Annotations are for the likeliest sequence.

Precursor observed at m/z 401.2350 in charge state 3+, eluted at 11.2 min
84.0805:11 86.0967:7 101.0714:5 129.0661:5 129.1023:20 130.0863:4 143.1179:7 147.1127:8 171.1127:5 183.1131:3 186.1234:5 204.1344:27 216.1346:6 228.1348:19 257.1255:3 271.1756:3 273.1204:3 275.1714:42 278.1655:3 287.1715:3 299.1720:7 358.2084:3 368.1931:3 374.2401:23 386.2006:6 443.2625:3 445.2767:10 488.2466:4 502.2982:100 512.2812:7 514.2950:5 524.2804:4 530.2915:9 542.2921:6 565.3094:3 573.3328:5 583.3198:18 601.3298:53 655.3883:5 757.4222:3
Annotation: {"y1": 147.1127, "y2": 204.1344, "y3": 275.1714, "y4": 374.2401, "y5": 445.2767, "y6": 502.2982, "b2": 216.1346, "b5": 443.2625, "b6": 530.2915, "b7": 601.3298, "b9": 757.4222, "y1-H2O": 129.1023, "y1-NH3": 130.0863, "y2-H2O": 186.1234, "b6-H2O": 512.2812, "b7-H2O": 583.3198, "a7": 573.3328, "internal GA-CO": 101.0714, "internal GA": 129.0661, "internal LG-CO": 143.1179, "internal LG": 171.1127, "internal LGG": 228.1348, "internal GGSA": 273.1204, "internal AVGA": 299.1720, "Imm-K-NH3": 84.0805, "Imm-L/I": 86.0967}
Best match: SKLGGSAVGAVAGK - confident, 99%
Formula: C51H92N16O17; Theoretical neutral mass: 1200.6826 Da; Precursor mass error: +0.4 ppm; Backbone bonds with an ion: 10 of 13; From protein: Uncharacterized protein (SMACR_07603, A0A8S8ZY62); Residues: 494-507; Organism: Sordaria macrospora; Measured neutral mass: 1200.683 Da

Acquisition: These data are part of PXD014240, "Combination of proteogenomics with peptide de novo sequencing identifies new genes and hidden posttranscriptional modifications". The analysed material came from Sordaria macrospora. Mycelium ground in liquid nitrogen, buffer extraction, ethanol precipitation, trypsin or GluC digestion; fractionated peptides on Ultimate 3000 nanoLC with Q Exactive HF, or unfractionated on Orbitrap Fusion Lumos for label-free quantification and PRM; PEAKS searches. Sample details: strain: R19027 (wild type); genotype: wild type; genome: PRJNA391581; material: mycelium; time: 7 days; medium: BMM liquid medium; method: trypsin digestion, pH 8. The digesting enzyme was trypsin.